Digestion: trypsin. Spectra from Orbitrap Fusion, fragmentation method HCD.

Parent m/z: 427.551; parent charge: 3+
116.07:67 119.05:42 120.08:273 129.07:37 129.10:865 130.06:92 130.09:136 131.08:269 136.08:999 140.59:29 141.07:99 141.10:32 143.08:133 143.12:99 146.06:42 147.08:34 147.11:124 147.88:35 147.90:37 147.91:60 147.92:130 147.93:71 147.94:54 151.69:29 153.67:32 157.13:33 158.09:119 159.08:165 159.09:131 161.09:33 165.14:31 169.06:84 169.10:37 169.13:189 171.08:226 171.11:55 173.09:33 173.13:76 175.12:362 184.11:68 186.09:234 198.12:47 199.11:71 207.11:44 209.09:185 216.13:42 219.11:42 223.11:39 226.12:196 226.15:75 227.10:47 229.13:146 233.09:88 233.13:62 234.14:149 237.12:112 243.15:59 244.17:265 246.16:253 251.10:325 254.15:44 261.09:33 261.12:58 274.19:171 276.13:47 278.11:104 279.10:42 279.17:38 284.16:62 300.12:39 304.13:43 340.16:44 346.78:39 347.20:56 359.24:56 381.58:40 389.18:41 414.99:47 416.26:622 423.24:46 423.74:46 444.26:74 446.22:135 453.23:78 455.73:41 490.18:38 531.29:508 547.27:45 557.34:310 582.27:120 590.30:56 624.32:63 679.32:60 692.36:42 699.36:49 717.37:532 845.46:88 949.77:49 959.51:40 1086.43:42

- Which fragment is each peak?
    131.08 a2
  136.08 imm. Y
  141.07 b2-H2O
  158.09 y1-NH3
  159.08 b2
  159.09 imm. W
  175.12 y1
  229.13 y2-NH3
  246.16 y2
  304.13 b3-H2O
  359.24 y3
  416.26 y4
  423.24 y7^2
  423.74 y7^2+i
  531.29 y5
  699.36 y6-H2O
  717.37 y6
  845.46 y7
  959.51 y8

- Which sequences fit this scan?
  GTYNKWDGIAR
Certainty: 99%

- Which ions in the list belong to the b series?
  b2.

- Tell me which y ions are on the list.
  y1, y2, y3, y4, y5, y6, y7 and y8.